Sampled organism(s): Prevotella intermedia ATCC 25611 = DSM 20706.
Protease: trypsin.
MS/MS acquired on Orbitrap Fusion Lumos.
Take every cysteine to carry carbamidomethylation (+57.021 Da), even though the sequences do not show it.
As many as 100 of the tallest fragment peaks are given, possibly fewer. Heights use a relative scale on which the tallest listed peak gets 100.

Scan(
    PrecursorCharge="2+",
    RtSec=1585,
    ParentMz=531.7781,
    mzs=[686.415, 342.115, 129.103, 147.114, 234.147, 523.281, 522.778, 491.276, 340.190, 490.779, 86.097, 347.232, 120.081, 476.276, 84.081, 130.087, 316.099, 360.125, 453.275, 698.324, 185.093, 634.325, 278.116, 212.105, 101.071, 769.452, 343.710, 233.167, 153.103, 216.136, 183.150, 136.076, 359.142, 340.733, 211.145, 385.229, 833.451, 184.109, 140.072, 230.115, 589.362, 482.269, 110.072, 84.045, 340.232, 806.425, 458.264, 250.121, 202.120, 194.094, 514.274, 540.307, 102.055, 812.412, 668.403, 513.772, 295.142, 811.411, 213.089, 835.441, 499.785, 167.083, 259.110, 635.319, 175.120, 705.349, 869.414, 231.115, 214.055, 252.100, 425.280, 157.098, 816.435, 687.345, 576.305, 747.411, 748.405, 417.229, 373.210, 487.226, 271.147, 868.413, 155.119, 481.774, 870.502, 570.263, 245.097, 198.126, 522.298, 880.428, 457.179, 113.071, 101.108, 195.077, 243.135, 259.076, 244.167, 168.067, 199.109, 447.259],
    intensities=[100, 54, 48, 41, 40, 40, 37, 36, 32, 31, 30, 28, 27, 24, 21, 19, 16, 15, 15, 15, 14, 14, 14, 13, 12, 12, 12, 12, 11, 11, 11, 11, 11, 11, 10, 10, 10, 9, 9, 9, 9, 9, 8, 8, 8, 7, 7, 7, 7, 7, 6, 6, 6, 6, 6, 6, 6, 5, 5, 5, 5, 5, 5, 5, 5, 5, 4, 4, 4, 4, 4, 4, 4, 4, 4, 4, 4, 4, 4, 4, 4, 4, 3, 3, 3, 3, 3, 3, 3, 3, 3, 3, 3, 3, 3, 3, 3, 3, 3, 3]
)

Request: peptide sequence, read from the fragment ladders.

Precursor at m/z 531.7781 and 2+, hence neutral mass 1061.542 Da.

In the y series, reading runs from the C-terminus and begins at water plus a proton (19.018):
y1 147.114: +128.096 = K
y2 234.147: +87.033 = S
y3 347.232: +113.085 = L/I
y4 476.276: +129.044 = E
y5 589.362: +113.086 = L/I
y6 686.415: +97.053 = P
y7 833.451: +147.036 = M(+15.99)
Gap between the last y ion and the whole peptide (MH+): 229.10 = a gap (could be Q + T, in either order)

These singly charged ions give only part of the sequence: [229.10 Da]M[+15.9949]PLELSK. L stands for leucine or isoleucine, which have the same mass.

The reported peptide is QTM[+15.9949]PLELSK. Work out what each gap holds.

QT weighs 229.106, for the gap of 229.10.
Whole peptide: calculated 1061.543 Da, measured 1061.542.

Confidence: confident
Fragment assignments:
immonium E-H2O	84.05
immonium K-NH3	84.08
immonium L/I	86.10
a1	101.07
immonium K	101.11
immonium E	102.06
y1-H2O	129.10
y1-NH3	130.09
y1	147.11
internal PL-CO	183.15
a2	202.12
internal PL	211.15
b2-H2O	212.11
b2-NH3	213.09
y2-H2O	216.14
b2	230.12
y2	234.15
internal LE	243.14
internal M[+15.9949]P	245.10
internal PLE	340.19
y6++	343.71
y3	347.23
b3-H2O	359.14
b3-NH3	360.13
y7-CH4SO++	385.23
y7++	417.23
internal PLEL	453.28
b4-NH3	457.18
y4-H2O	458.26
y4	476.28
internal M[+15.9949]PLE	487.23
prec-CH4SO++	499.79
prec-H2O++	522.78
prec-H2O++ isotope	523.28
internal PLELS	540.31
b5-NH3	570.26
y5	589.36
y6-H2O	668.40
y6	686.42
b6-H2O	698.32
y7-CH4SO	769.45
b7-H2O	811.41
y7	833.45
y8-CH4SO	870.50